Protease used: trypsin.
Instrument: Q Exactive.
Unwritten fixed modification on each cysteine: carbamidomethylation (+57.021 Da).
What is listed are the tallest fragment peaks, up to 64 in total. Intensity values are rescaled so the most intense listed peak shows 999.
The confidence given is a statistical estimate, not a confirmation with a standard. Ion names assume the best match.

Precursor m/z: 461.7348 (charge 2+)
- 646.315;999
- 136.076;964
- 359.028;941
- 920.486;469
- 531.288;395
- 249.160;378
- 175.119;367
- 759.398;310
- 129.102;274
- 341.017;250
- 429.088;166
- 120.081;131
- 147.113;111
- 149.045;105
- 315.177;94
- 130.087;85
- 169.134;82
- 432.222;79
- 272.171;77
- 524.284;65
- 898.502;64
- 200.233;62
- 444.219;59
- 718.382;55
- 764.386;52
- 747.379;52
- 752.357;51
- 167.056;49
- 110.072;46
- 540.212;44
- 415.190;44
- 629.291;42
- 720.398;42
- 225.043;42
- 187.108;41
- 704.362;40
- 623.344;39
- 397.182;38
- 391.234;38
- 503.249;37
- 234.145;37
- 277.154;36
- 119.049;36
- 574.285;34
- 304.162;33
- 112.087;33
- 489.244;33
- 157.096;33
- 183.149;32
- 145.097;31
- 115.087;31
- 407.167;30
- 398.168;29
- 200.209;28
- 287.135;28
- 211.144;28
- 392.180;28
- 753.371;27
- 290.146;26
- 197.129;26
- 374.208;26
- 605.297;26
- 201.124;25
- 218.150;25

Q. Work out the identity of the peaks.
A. 175.119: y1, 304.162: y2, 432.222: y3, 531.288: y4, 646.315: y5, 759.398: y6, 277.154: b2, 392.180: b3, 287.135: y2-17, 415.190: y3-17, 629.291: y5-17, 249.160: a2, 112.087: imm. R-17, 136.076: imm. Y

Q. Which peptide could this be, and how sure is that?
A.
- YLDVQER (confidence 0.99)

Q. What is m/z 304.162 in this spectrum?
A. m/z 304.162 represents y2, namely the last 2 residues (ER), charge 1+.

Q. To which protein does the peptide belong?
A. Mitochondrial import inner membrane translocase subunit (726061, A0A7M7GBH7), residues 63 to 69.

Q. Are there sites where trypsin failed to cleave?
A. It has none.

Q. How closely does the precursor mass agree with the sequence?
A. Error in ppm: -0.6 (calculated m/z 461.7351).